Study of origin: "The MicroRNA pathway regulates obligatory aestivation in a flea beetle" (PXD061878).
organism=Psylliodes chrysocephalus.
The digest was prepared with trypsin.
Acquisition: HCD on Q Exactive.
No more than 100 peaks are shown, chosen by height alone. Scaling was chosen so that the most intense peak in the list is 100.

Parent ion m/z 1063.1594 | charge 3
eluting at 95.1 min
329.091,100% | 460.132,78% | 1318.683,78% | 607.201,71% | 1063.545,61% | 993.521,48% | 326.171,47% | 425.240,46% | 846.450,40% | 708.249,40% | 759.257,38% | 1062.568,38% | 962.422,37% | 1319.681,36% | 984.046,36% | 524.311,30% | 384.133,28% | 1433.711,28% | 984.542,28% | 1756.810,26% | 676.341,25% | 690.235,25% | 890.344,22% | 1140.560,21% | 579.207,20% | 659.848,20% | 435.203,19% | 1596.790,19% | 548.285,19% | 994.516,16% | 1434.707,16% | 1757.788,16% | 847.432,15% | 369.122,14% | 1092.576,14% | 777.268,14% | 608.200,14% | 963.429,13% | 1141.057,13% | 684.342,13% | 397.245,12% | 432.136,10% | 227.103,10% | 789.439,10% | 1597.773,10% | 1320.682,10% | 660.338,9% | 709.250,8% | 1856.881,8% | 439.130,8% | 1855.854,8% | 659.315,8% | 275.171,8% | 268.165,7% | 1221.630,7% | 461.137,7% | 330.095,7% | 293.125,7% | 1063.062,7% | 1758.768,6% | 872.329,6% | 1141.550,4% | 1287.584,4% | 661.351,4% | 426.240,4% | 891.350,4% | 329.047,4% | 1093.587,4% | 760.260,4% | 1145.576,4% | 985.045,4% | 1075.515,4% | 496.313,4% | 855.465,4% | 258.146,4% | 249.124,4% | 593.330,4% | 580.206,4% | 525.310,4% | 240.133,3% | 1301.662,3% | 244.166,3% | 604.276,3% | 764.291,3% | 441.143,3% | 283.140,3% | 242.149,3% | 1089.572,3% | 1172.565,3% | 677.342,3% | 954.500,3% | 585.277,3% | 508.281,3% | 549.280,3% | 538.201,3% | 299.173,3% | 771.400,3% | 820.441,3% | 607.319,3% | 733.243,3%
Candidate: (-17.03)-QGC(+57.02)MFTSIPIDVVC(+57.02)YDPEVFGLQLC(+57.02)QK
Est. probability: 0.99
Modifications: cyclisation to pyroglutamate on the N-terminus, carbamidomethylation on C3, carbamidomethylation on C14 and carbamidomethylation on C25
Share of listed intensity explained: 70%
Backbone bonds with an ion: 19 of 26
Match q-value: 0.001
Source protein: Eukaryotic translation initiation factor 3 subunit F (PSYICH_LOCUS5008, A0A9P0GBX3)
Organism: Psylliodes chrysocephalus
Residues whose order the peaks leave open: Q1-C3, S7-I8, P9-V12, Q26-K27
Ions assigned: y2 275.171, y3 435.203, y4 548.285, y5 676.341, y6 789.439, y7 846.450, y8 993.521, y9 1092.576, y10 1221.630, y11 1318.683, y11²⁺ 659.848, y12 1433.711, y13 1596.790, y14 1756.810, y15 1855.854, y19²⁺ 1140.560, b3 329.091, b4 460.132, b5 607.201, b6 708.249, y2-NH3 258.146, y5-NH3 659.315, y11-NH3 1301.662, b6-H2O 690.235, b7-H2O 777.268, b8-H2O 890.344, a4 432.136, a5 579.207, internal-PE 227.103, internal-LQ 242.149, internal-FT 249.124, internal-GLQ 299.173, internal-PID 326.171, internal-PIDV 425.240, internal-C(+57.02)YD 439.130, internal-PIDVV 524.311, internal-VC(+57.02)YD 538.201, internal-PIDVVC(+57.02) 684.342, b3 iso1 330.095, internal-PIDV iso1 426.240, b4 iso1 461.137, internal-PIDVV iso1 525.310, a5 iso1 580.206, b5 iso1 608.200, y5 iso1 677.342, b6 iso1 709.250, b8-H2O iso1 891.350, y8 iso1 994.516, y9 iso1 1093.587, y19²⁺ iso1 1141.057, y19²⁺ iso2 1141.550, y11 iso1 1319.681, y11 iso2 1320.682, y12 iso1 1434.707